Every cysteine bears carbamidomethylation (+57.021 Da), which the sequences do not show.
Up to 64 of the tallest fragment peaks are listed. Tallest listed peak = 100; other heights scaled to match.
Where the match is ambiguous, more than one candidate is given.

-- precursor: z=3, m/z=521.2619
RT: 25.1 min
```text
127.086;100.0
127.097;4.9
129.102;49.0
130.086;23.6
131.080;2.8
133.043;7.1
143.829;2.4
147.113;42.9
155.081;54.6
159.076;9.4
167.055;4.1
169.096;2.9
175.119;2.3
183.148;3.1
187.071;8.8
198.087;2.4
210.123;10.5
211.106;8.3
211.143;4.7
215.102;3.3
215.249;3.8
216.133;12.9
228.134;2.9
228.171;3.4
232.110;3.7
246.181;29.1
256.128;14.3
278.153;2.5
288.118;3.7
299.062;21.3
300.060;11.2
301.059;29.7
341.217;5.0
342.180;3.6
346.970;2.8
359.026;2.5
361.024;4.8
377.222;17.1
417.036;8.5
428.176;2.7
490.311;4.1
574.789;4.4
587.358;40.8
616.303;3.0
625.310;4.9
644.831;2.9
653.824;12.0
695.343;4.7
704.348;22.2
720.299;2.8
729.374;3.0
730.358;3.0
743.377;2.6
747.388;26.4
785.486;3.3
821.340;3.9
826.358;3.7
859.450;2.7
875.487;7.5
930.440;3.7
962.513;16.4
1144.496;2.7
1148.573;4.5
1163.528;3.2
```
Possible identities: {"GPTGTGESKCPLMVK": 0.99}
Modifications: only the fixed ones
Theoretical neutral mass: 1560.7640 Da
Precursor mass error: -0.1 ppm
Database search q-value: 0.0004
Protein: Transthyretin (TTR, P02766)
Location: 21-35
Protein's organism: Homo sapiens
Precursor neutral mass: 1560.764 Da
Termini: one end was not made by the enzyme
Order taken from the database: G1-P2, G6-E7
Ion assignments: y1 (147.113) | y2 (246.181) | y3 (377.222) | y4 (490.311) | y5 (587.358) | y6 (747.388) | y7 (875.487) | y8 (962.513) | y10 (1148.573) | y10++ (574.789) | y11++ (625.310) | y12++ (653.824) | y13++ (704.348) | b2 (155.081) | b3 (256.128) | y1-H2O (129.102) | y1-NH3 (130.086) | y2-H2O (228.171) | y6-NH3 (730.358) | y11-H2O++ (616.303) | y12-H2O++ (644.831) | y13-H2O++ (695.343) | a2 (127.086) | a3 (228.134) | int TG-CO (131.080) | int TG (159.076) | int PL-CO (183.148) | int GE (187.071) | int PL (211.143) | int SK (216.133) | int TGE (288.118) | imm(C(cam)) (133.043)

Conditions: Origin (species): Homo sapiens. Conditions of this sample: material: depleted plasma; treatment: adalimumab; clinical group: axial spondyloarthritis, responder. Enzyme: trypsin. Acquisition instrument: Q Exactive HF.